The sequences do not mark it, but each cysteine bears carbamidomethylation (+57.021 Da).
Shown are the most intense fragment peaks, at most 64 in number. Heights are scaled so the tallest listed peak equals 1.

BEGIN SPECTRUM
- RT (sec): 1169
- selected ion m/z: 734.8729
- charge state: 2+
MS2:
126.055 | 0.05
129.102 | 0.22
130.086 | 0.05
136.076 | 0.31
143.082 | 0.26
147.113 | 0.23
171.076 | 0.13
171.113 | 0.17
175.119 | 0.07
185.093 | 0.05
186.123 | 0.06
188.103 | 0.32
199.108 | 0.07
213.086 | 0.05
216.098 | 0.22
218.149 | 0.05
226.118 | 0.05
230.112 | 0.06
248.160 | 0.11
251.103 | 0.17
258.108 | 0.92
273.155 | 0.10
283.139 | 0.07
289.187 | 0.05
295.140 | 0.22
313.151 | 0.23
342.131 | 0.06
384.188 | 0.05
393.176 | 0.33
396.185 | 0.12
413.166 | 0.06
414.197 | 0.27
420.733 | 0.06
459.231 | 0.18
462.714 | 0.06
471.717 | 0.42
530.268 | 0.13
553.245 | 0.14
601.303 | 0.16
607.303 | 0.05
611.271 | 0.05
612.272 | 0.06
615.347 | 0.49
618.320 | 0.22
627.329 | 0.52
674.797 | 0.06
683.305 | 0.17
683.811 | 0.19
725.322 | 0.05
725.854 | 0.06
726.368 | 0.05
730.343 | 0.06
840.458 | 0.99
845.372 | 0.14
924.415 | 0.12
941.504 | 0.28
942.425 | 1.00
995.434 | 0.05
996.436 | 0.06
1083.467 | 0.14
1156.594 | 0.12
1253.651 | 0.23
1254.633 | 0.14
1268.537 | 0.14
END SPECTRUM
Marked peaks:
y1 +K: 147.113
y2 +A: 218.149
y3 +A: 289.187
y7: 615.347
y9 +PQ: 840.458
y9^2+: 420.733
y10 +T: 941.504
y12 +SQ: 1156.594
y13 +P: 1253.651
y13^2+: 627.329
b2 +NT: 216.098
b3 +P: 313.151
y1-H2O: 129.102
y1-NH3: 130.086
y13-H2O^2+: 618.320
b3-H2O: 295.140
a2: 188.103
int GTA: 230.112
int QPG: 283.139
int QPGT: 384.188
int TPSQ: 414.197
Top hit: NTPSQTPQPGTAAAK (99%)
PTMs: none
Precursor mass error: -0.4 ppm
Backbone bonds with an ion: 8 of 14
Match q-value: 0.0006
Protein: non-specific serine/threonine protein kinase (GL50803_00113553, A8BLC3)
Position in protein: 308-322
Taxon: Giardia intestinalis
Cleavage: one end was not made by the enzyme

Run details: Organism(s): Giardia lamblia ATCC 50803. Sample details: material: trophozoite cells; medium: TYI-S-33; strain: WB-C6; genotype: parental, metronidazole sensitive. The proteins underwent trypsin digestion. The measurements used Q Exactive Plus as the mass spectrometer and HCD for fragmentation.